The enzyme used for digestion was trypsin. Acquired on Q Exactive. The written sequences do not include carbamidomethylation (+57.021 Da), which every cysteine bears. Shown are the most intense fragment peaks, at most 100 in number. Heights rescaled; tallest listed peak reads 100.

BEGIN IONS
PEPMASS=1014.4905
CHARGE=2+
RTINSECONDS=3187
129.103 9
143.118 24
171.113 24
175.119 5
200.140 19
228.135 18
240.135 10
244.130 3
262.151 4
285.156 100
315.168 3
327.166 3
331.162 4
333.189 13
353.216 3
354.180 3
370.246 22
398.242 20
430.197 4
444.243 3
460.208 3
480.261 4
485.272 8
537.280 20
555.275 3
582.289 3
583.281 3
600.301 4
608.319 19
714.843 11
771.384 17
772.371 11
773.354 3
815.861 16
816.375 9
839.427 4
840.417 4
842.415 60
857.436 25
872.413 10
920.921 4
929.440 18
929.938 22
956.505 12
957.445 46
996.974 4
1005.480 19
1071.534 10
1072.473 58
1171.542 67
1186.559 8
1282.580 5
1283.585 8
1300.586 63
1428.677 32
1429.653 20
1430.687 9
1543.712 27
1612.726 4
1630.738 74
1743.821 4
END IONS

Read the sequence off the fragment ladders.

The precursor is at m/z 1014.4905, its charge is 2+, and its neutral mass is 2026.966 Da.

y ladder from the C-terminus, baseline water + proton = 19.018:
y1 175.119: +156.101 = R
y2 262.151: +87.032 = S
y3 333.189: +71.038 = A
y4 480.261: +147.072 = F
y5 537.280: +57.019 = G
y6 608.319: +71.039 = A
y7 771.384: +163.065 = Y
y8 842.415: +71.031 = A
y9 957.445: +115.030 = D
y10 1072.473: +115.028 = D
y11 1171.542: +99.069 = V
y12 1300.586: +129.044 = E
y13 1428.677: +128.091 = K
y14 1543.712: +115.035 = D
y15 1630.738: +87.026 = S
y16 1743.821: +113.083 = L/I
Final y -> MH+: 284.15 = a gap that fits Q + R (order open)

The b series goes from the N-terminus, and its starting value is a proton (1.007):
b2 171.113: +170.106 = a gap that fits A + V, or G + L/I (order open)
b3 285.156: +114.043 = N
b4 398.242: +113.086 = L/I
b5 485.272: +87.030 = S
b6 600.301: +115.029 = D
b8 857.436: +257.135 = a gap that fits A + W, or E + K, or R + T (order open)
b9 956.505: +99.069 = V
b10 1071.534: +115.029 = D
b11 1186.559: +115.025 = D

That gives {170.106}NLSDKEVDDAYAGFASR; these steps do not settle the rest. I and L are not distinguished.

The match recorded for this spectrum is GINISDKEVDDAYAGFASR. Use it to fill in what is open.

170.106 Da is GI, whose residues add up to 170.106.
Peptide mass: 2026.960 Da (calculated).

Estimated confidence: 0.99
Fragment assignments:
a2 143.118
b2 171.113
y1 175.119
internal-IN-CO 200.140
internal-IN 228.135
internal-DK 244.130
y2 262.151
b3 285.156
internal-NIS 315.168
internal-SDK 331.162
y3 333.189
a4 370.246
b4 398.242
internal-NISD 430.197
internal-ISDK 444.243
internal-SDKE 460.208
y4 480.261
b5 485.272
y5 537.280
b6-H2O 582.289
b6 600.301
y6 608.319
y13++ 714.843
y7 771.384
b8-H2O 839.427
b8-NH3 840.417
y8 842.415
b8 857.436
y16++ 872.413
y17-NH3++ 920.921
y17++ 929.440
y17++ M+1 929.938
b9 956.505
y9 957.445
precursor-H2O++ 1005.480
b10 1071.534
y10 1072.473
y11 1171.542
b11 1186.559
y12-H2O 1282.580
y12 1300.586
y13 1428.677
y14 1543.712
y15-H2O 1612.726
y15 1630.738
y16 1743.821